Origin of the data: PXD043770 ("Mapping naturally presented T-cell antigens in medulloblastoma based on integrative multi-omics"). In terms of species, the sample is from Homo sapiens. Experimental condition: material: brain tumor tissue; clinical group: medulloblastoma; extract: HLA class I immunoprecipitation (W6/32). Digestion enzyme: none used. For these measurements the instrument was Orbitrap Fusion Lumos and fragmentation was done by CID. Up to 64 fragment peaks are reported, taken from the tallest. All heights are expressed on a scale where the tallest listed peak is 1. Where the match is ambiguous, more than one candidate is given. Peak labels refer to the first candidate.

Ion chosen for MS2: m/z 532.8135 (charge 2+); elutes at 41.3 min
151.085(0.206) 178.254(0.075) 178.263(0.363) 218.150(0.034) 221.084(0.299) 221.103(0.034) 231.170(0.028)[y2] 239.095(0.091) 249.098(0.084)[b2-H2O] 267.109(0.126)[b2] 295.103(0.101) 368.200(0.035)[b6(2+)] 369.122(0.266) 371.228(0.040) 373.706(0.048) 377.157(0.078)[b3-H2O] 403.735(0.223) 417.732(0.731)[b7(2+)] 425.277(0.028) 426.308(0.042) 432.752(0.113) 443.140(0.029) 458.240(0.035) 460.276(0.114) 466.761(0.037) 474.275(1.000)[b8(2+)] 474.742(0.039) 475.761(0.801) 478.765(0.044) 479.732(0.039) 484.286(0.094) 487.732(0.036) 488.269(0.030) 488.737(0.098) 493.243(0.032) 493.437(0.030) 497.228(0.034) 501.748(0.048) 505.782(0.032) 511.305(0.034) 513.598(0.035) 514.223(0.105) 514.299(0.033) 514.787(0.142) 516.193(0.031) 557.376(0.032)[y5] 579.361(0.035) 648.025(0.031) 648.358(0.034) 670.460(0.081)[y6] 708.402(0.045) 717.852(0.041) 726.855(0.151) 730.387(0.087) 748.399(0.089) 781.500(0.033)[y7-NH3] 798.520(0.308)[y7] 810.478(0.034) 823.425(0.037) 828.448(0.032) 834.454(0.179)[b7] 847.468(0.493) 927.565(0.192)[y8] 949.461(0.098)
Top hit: HEQLRAVIV - 99%
Molecular formula: C47H81N15O13; Theoretical neutral mass: 1063.6138 Da; Error: -1.3 ppm; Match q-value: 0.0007; Measured neutral mass: 1063.612 Da; Stretches of unproven order: R5-A6